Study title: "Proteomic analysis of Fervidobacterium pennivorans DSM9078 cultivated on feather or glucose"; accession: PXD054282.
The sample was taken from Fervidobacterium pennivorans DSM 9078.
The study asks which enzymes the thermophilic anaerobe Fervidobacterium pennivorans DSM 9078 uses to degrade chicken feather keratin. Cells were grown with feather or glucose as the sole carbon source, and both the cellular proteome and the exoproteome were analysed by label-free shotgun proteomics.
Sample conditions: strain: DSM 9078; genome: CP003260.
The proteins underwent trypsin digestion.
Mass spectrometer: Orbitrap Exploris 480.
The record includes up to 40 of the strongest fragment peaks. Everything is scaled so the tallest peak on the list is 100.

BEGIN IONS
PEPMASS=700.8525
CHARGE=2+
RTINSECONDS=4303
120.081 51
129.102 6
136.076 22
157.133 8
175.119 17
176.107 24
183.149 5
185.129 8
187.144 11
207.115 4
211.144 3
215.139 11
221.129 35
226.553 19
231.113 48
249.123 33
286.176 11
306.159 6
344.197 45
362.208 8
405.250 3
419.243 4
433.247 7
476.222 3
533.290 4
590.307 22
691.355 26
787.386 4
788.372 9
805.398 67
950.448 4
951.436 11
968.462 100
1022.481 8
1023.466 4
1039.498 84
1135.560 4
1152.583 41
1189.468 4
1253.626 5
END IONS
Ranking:
1. FTLAYNTGNLMR [50%]
2. FTIAYNTGNLMR [50%]
Explained peaks (best match):
y1 +R 175.12
y2 +M 306.16
y3 +L 419.24
y4 +N 533.29
y5 +G 590.31
y6 +T 691.36
y7 +N 805.40
y8 +Y 968.46
y9 +A 1039.50
y10 +L 1152.58
y11 +T 1253.63
b2 +FT 249.12
b3 +L 362.21
b4 +A 433.25
y7-H2O 787.39
y7-NH3 788.37
y8-H2O 950.45
y8-NH3 951.44
y8-NH3²⁺ 476.22
y9-NH3 1022.48
y10-NH3 1135.56
b2-H2O 231.11
b3-H2O 344.20
a2 221.13
a4 405.25
internal LA-CO 157.13
internal LA 185.13
internal TL-CO 187.14
internal TL 215.14
internal TLA 286.18
Imm-F 120.08
Imm-Y 136.08